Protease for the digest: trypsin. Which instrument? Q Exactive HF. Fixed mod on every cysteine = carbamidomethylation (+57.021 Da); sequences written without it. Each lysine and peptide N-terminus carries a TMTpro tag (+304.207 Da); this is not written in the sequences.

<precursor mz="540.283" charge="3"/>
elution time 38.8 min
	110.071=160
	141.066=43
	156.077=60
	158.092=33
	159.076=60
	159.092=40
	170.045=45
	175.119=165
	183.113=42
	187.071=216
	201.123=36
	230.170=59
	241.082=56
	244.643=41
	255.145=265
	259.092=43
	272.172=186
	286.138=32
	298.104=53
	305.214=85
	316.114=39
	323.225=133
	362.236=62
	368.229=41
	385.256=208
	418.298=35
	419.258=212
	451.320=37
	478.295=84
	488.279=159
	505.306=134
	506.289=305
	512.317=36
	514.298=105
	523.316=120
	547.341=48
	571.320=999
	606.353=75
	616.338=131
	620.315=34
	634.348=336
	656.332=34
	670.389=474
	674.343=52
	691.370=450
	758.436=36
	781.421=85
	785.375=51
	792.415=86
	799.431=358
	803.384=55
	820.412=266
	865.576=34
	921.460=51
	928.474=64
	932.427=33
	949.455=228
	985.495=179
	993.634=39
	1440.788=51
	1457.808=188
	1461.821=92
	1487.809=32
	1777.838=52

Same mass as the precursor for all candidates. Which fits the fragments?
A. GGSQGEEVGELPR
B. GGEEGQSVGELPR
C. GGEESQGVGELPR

Selected: A, GGSQGEEVGELPR. Matched ions (b and y): 16 for A, 9 for B and 9 for C.

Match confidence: 0.99
Annotation: 175.119 is y1, 272.172 is y2, 385.256 is y3, 514.298 is y4, 571.320 is y5, 670.389 is y6, 799.431 is y7, 928.474 is y8, 985.495 is y9, 362.236 is b1, 419.258 is b2, 506.289 is b3, 634.348 is b4, 691.370 is b5, 820.412 is b6, 949.455 is b7, 158.092 is y1-17, 255.145 is y2-17, 368.229 is y3-17, 781.421 is y7-18, 488.279 is b3-18, 616.338 is b4-18, 674.343 is b5-17, 803.384 is b6-17, 932.427 is b7-17, 478.295 is a3, 606.353 is a4, 792.415 is a6, 921.460 is a7, 159.076 is internal-GE-28, 187.071 is internal-GE, 241.082 is internal-EE-18, 259.092 is internal-EE, 286.138 is internal-EVG, 298.104 is internal-GEE-18, 316.114 is internal-GEE, 305.214 is intact tag